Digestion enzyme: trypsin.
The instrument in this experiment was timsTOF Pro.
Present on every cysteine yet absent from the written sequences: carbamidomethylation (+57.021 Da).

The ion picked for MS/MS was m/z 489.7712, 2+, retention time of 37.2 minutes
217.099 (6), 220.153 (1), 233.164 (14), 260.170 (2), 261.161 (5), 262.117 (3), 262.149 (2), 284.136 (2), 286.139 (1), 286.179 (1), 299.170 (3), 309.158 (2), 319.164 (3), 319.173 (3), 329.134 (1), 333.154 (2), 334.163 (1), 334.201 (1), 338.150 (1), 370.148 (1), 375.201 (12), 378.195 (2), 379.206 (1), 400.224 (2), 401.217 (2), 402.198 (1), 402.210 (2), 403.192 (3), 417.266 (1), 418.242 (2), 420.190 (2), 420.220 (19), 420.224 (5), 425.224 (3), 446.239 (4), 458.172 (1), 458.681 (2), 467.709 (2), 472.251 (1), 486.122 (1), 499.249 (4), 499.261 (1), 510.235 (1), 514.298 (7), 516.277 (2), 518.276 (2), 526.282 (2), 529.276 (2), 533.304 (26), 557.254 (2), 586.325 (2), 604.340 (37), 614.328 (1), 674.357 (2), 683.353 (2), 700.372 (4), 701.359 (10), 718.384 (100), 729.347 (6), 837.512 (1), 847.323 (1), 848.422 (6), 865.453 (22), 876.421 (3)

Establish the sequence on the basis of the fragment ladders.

Precursor m/z = 489.7712, charge = 2+, neutral mass = 977.528 Da.

From the C-terminus, the y series, with water plus one proton (19.018) as its origin:
y2 262.149: +243.131 = a gap that fits D + K, or R + S (order open)
y3 319.173: +57.024 = G
y4 420.220: +101.047 = T
y5 533.304: +113.084 = L/I
y6 604.340: +71.036 = A
y7 718.384: +114.044 = N
y8 865.453: +147.069 = F
From the last y ion to the intact peptide (MH+): 113.08 = L/I

b series (read from the N-terminus; start 1.007, a proton):
b2 261.161: +260.154 = a gap that fits F + L/I (order open)
b3 375.201: +114.040 = N
b4 446.239: +71.038 = A

Partial sequence: LFNALTG[243.131 Da]. L stands for leucine or isoleucine, which have the same mass.

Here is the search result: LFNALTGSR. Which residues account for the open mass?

The gap of 243.131 is SR, calculated 243.133.
The whole peptide comes to 977.529 Da, against 977.528 measured.

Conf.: 99%
Fragment annotation: 233.164 is a2, 261.161 is b2, 262.117 is internal FN, 262.149 is y2, 299.170 is internal NAL, 319.173 is y3, 333.154 is internal FNA, 375.201 is b3, 402.210 is y4-H2O, 403.192 is y4-NH3, 418.242 is a4, 420.220 is y4, 446.239 is b4, 516.277 is y5-NH3, 533.304 is y5, 586.325 is y6-H2O, 604.340 is y6, 700.372 is b7-NH3, 701.359 is y7-NH3, 718.384 is y7, 848.422 is y8-NH3, 865.453 is y8